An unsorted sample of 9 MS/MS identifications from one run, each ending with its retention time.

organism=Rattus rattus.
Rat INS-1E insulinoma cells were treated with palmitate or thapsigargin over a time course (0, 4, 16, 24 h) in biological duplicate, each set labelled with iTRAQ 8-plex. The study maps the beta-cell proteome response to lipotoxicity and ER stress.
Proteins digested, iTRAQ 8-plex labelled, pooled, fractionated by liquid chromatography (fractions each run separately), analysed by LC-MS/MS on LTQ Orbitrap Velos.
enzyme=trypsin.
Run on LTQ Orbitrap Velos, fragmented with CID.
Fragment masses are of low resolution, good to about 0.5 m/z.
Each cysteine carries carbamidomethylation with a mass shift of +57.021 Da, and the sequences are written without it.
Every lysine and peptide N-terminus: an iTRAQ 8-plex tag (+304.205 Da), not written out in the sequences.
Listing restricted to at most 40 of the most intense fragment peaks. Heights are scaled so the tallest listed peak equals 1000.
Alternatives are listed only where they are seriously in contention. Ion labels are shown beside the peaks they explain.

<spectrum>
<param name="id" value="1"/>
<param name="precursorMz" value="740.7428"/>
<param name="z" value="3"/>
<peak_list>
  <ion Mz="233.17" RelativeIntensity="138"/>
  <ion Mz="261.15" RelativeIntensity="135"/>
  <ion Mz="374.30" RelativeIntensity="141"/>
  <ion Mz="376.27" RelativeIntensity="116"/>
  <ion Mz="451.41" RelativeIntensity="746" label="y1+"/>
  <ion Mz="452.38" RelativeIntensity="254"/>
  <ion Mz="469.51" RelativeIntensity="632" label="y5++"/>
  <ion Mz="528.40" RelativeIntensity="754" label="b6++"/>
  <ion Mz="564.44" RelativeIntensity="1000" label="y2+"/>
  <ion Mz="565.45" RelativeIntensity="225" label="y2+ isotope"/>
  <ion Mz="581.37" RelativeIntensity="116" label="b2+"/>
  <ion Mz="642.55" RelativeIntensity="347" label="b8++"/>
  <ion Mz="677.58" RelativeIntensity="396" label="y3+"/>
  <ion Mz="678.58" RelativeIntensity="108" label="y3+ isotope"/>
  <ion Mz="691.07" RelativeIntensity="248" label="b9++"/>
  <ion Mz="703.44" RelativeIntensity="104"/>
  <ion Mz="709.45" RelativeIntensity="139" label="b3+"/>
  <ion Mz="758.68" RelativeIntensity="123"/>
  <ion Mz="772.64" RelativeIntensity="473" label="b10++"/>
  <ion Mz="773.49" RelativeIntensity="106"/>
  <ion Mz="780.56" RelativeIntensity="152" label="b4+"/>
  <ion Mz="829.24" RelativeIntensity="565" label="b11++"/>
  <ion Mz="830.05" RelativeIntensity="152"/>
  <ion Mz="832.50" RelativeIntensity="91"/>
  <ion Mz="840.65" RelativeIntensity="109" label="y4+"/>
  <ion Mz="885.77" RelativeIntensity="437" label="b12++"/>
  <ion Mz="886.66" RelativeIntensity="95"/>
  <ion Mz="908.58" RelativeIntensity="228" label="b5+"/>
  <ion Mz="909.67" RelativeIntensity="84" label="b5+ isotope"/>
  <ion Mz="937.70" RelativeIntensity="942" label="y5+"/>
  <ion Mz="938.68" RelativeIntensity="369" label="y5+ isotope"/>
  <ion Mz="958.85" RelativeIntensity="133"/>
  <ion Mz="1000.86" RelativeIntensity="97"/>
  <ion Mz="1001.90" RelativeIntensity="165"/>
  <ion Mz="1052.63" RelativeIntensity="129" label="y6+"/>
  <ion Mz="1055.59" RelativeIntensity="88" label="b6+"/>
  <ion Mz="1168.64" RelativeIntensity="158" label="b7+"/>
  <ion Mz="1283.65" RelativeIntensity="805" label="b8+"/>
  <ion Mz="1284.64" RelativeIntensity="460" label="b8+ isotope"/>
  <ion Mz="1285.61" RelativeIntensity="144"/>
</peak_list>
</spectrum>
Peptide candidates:
1. FEQAQM[+15.9949]LDPYLIK [99%]
Eluted at 72.5 min

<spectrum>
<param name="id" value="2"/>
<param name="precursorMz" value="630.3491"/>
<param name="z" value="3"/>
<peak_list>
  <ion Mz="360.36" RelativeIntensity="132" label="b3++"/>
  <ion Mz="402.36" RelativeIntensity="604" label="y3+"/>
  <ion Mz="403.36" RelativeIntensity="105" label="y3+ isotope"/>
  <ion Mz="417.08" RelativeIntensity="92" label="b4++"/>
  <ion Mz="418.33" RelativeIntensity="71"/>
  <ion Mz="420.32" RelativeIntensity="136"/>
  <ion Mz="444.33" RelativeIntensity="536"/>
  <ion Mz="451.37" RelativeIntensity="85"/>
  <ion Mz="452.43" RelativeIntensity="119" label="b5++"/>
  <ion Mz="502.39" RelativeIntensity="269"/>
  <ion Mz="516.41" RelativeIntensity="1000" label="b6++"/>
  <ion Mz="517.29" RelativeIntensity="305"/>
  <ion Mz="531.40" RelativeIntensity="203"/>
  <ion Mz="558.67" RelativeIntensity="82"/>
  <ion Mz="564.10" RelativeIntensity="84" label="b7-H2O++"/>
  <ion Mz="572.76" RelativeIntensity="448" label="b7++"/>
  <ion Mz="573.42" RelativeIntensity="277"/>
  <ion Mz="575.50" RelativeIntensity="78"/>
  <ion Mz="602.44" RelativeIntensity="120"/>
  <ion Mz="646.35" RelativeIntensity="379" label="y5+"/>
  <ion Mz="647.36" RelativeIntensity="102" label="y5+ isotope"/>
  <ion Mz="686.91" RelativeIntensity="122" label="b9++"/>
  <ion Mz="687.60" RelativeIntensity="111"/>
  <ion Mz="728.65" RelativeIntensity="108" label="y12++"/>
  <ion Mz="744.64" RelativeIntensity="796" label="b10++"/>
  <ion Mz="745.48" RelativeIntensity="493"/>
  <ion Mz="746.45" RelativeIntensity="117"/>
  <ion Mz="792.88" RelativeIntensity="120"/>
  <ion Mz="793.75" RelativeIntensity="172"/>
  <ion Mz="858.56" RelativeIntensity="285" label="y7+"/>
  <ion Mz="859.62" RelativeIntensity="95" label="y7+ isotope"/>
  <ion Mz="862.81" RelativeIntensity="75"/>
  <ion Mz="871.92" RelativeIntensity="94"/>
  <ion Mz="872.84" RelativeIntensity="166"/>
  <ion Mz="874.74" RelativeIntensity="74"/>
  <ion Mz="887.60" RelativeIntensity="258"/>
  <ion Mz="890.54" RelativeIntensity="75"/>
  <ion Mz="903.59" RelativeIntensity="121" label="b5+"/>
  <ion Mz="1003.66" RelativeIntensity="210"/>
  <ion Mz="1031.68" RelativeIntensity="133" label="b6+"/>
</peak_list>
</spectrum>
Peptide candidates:
1. EREIAQLVEDVQR [99%]
Eluted at 73.0 min

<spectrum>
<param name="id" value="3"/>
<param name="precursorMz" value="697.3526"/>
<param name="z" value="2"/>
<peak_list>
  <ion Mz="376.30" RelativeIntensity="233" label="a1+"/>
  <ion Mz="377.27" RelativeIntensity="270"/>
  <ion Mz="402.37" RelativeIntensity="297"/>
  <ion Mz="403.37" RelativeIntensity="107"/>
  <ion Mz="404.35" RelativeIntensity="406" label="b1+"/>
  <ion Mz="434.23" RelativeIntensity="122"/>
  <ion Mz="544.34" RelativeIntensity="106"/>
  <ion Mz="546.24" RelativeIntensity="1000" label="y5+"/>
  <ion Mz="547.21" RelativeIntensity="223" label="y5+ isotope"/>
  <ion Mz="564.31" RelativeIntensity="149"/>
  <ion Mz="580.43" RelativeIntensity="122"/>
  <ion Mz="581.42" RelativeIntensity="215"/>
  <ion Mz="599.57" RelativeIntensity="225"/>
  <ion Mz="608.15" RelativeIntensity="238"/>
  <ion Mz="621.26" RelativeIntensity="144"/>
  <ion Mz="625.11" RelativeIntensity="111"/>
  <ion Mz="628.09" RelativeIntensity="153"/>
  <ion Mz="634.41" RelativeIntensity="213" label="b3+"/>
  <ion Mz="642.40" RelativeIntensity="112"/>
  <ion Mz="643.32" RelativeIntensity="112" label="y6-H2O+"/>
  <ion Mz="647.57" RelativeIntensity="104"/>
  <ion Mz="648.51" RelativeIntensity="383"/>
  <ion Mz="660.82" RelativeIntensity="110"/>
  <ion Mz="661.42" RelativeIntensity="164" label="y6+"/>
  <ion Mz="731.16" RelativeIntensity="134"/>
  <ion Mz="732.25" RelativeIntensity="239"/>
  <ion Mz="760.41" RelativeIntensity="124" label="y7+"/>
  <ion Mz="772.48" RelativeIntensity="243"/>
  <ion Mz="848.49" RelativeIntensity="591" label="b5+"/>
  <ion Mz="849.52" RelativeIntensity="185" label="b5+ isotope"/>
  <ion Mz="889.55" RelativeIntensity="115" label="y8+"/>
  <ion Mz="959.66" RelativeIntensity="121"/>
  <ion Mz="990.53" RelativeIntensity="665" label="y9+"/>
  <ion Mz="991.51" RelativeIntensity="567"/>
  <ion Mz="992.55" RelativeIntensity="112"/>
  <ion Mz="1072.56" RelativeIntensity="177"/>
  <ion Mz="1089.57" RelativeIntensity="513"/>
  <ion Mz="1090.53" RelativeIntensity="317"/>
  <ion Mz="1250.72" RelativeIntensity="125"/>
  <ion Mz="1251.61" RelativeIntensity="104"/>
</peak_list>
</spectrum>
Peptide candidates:
1. VTEVDGCPGR [98%]
Eluted at 21.0 min

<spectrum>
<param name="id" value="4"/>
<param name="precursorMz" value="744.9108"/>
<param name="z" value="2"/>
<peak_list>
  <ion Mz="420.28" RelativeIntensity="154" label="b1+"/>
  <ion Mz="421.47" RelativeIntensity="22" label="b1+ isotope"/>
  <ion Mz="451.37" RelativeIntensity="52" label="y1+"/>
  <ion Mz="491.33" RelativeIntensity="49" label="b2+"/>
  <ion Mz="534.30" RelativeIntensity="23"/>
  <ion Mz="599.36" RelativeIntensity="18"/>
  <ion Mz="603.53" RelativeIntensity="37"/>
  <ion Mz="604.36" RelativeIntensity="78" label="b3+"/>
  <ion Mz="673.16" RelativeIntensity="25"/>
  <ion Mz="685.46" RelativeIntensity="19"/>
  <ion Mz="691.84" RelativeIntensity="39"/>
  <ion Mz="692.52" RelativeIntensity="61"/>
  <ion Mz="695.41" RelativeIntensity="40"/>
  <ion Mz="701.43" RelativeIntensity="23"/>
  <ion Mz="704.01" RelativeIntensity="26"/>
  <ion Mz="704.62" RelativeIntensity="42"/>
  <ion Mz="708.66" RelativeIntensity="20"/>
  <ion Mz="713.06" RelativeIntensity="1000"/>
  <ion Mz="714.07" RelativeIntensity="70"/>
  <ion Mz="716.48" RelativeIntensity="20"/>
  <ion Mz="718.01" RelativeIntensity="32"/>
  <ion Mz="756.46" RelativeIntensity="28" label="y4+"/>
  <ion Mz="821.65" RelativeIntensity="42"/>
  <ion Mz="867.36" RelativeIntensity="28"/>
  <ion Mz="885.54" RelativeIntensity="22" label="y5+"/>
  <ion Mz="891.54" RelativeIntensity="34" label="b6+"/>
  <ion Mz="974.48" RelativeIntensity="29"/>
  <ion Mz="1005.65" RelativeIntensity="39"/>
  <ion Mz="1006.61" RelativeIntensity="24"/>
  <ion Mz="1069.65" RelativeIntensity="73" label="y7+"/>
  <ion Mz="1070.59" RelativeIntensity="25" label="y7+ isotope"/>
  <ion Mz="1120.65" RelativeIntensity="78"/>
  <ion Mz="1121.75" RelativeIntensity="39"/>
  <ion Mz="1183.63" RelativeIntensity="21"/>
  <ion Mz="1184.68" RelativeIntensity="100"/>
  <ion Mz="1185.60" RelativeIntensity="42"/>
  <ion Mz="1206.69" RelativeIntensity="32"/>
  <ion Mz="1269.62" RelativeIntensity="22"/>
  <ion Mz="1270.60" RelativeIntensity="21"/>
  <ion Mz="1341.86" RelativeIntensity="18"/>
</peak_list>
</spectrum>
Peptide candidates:
1. DALESAM[+15.9949]K [99%]
Eluted at 24.7 min

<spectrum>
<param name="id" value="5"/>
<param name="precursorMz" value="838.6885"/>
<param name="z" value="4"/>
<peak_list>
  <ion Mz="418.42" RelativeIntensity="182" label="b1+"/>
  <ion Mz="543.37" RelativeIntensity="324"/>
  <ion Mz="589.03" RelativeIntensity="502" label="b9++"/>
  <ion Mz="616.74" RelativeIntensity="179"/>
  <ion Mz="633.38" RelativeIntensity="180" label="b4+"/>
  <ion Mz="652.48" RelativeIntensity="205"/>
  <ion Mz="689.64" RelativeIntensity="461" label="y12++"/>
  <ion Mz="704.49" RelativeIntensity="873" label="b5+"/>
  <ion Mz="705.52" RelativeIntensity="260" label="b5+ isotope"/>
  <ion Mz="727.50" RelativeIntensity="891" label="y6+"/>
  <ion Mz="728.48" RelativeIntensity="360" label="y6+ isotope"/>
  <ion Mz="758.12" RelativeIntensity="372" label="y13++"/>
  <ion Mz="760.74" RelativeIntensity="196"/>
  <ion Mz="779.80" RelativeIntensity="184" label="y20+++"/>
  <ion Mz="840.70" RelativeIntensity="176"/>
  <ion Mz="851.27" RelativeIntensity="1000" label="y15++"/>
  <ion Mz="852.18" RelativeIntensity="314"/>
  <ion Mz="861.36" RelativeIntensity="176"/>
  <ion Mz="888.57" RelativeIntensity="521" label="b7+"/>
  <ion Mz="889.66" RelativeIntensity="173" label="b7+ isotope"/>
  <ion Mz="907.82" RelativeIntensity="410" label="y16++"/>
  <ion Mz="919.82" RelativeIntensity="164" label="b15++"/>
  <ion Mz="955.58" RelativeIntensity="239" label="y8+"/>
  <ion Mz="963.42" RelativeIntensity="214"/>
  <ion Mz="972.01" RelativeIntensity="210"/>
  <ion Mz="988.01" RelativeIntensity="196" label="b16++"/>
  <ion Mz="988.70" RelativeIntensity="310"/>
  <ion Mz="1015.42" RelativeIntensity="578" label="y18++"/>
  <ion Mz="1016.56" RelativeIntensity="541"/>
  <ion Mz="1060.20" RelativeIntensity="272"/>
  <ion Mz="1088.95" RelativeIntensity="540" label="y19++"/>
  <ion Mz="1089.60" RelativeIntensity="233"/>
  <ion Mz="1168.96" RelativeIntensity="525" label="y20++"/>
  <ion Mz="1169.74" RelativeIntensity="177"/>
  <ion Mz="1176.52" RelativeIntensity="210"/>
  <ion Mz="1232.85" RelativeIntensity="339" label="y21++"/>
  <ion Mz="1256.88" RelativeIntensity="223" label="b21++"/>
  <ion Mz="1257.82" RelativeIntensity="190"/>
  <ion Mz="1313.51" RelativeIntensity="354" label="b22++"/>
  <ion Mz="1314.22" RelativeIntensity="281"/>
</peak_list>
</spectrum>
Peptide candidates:
1. LGGTALAQCFSQLGEHPPDLDLPENLVR [99%]
Eluted at 84.7 min

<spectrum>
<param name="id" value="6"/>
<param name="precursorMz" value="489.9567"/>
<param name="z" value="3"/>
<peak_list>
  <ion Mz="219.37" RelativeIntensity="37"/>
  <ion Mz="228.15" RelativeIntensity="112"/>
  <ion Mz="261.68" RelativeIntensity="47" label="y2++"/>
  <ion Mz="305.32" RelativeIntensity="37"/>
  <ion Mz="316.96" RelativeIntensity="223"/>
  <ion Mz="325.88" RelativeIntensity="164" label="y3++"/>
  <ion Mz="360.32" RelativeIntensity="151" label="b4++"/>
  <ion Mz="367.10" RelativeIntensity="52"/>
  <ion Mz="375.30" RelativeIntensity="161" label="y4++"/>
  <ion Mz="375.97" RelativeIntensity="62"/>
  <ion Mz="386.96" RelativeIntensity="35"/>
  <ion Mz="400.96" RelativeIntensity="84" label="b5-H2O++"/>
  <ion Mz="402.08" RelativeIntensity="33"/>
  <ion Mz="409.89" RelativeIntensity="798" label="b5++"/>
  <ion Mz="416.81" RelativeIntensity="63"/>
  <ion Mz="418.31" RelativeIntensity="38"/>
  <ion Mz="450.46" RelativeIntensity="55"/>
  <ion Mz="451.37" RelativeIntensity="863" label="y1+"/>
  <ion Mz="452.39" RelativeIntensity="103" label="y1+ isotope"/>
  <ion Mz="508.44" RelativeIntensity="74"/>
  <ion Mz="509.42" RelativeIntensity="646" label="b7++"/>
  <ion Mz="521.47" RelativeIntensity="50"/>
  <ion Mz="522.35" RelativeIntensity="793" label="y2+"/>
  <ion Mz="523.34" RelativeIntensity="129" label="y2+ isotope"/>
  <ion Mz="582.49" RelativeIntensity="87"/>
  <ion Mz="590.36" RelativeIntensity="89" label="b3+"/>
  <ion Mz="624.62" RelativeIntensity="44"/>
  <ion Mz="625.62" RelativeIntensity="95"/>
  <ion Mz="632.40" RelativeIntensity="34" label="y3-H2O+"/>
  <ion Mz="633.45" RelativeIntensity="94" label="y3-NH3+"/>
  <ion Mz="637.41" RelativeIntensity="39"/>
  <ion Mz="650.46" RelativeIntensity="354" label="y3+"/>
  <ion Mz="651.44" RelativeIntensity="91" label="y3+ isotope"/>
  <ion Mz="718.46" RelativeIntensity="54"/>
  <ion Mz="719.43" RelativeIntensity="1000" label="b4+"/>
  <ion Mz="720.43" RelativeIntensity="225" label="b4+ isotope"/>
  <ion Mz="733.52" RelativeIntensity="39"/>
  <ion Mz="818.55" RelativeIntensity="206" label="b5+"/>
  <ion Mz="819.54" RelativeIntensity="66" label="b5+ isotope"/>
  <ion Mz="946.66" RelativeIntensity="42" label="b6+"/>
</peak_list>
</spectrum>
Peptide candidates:
1. GDLEVQAK [98%]
Eluted at 33.8 min

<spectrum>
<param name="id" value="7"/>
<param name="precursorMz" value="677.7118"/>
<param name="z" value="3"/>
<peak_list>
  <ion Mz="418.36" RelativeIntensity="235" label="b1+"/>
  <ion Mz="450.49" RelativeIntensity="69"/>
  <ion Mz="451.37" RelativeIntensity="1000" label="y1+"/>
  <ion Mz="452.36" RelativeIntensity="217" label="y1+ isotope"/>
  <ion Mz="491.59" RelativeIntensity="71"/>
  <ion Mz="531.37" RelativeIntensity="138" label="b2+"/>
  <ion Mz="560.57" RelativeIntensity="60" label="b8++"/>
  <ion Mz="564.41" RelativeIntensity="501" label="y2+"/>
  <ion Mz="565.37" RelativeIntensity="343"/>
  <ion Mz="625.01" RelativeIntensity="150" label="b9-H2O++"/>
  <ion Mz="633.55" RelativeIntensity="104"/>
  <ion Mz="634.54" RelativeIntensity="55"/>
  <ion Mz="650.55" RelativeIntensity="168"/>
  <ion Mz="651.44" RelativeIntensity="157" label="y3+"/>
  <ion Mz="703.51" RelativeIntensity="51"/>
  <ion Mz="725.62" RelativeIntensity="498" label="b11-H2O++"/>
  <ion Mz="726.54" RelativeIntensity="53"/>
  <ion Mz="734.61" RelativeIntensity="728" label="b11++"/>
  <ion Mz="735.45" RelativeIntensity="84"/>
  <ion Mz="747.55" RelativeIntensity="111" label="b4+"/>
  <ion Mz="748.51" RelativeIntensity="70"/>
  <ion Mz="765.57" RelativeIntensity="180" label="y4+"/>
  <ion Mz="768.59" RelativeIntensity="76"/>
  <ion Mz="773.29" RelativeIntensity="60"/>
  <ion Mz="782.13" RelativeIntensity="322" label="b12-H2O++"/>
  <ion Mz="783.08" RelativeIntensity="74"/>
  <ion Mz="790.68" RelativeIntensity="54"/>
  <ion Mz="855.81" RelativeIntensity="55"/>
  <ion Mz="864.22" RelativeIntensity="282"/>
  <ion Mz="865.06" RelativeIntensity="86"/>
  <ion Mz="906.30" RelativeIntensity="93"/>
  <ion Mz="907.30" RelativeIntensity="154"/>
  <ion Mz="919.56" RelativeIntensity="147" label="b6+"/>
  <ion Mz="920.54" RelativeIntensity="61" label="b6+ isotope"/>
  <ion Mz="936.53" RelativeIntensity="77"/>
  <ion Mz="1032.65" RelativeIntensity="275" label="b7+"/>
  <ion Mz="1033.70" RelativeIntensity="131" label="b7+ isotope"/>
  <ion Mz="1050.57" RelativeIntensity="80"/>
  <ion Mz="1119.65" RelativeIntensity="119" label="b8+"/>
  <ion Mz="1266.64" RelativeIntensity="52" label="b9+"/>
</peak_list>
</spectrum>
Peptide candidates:
1. LLESGDLSM[+15.9949]NSIK [99%]
Eluted at 62.7 min

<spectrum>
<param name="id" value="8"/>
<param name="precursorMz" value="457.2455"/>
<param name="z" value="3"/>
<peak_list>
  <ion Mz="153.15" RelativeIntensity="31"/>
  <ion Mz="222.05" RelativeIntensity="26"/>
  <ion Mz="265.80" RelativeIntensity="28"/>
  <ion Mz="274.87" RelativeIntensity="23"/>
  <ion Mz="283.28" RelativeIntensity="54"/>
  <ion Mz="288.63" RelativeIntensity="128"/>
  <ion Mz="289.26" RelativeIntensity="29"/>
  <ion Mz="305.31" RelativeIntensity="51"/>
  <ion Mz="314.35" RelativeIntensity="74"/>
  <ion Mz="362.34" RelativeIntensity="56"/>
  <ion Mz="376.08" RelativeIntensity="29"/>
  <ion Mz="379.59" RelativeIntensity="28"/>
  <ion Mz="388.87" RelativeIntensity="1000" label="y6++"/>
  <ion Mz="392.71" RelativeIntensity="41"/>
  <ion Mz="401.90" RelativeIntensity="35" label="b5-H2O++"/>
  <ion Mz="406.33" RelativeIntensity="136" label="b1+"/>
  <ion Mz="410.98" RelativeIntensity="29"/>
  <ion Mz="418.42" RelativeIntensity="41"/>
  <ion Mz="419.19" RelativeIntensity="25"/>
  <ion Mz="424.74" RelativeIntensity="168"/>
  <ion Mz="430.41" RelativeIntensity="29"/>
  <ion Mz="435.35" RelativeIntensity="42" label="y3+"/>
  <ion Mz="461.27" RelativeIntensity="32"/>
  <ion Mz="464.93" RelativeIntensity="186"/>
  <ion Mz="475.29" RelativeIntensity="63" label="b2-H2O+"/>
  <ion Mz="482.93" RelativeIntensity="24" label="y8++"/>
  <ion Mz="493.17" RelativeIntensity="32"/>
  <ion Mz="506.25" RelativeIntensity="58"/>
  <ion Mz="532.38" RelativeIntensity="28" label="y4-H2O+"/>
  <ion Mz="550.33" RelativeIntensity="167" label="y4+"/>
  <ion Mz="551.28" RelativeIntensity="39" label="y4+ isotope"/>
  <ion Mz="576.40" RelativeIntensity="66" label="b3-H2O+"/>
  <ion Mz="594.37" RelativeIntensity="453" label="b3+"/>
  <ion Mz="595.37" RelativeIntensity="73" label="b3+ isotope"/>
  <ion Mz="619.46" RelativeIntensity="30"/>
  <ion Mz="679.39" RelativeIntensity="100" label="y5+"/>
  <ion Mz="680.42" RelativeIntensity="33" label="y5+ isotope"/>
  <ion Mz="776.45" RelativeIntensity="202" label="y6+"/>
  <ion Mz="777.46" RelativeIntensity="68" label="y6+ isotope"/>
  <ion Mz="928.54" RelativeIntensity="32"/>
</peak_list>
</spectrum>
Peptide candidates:
1. TSTPEDFIR [99%]
Eluted at 52.1 min

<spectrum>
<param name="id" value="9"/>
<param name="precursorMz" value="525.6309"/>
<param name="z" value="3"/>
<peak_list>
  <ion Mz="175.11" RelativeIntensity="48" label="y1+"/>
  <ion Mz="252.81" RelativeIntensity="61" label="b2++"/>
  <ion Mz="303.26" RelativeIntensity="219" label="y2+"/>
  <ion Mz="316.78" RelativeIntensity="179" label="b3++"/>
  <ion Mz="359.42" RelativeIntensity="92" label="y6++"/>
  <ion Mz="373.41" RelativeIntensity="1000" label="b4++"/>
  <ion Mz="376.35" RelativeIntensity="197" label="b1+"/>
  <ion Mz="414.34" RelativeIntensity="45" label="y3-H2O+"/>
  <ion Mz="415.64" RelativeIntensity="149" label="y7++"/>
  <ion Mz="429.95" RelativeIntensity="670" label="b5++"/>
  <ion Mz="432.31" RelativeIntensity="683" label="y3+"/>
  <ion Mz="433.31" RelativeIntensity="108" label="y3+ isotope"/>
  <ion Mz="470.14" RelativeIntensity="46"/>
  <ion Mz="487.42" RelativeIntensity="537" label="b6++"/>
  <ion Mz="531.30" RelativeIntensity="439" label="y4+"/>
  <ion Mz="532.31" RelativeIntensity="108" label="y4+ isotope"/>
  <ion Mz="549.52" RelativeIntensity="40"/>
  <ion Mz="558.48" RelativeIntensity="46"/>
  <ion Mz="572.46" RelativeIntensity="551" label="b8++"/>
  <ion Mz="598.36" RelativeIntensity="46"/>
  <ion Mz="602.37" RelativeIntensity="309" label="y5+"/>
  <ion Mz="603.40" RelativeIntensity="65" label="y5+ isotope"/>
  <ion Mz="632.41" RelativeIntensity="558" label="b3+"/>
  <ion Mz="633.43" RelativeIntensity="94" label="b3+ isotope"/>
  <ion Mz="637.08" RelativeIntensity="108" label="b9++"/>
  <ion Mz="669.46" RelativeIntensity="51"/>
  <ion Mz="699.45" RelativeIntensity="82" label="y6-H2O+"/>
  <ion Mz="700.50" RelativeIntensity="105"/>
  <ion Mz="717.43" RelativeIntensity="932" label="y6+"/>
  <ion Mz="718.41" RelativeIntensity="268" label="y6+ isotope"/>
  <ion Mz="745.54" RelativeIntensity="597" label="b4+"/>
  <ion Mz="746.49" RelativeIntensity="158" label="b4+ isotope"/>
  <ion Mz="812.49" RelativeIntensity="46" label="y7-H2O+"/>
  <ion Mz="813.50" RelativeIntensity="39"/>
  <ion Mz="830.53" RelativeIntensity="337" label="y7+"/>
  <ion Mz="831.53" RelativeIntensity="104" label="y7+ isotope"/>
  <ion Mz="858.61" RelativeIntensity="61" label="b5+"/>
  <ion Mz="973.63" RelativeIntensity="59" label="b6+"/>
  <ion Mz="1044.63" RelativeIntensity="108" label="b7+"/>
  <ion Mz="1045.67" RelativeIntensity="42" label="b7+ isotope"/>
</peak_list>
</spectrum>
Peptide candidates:
1. AQQLLDAVEQR [99%]
Eluted at 70.5 min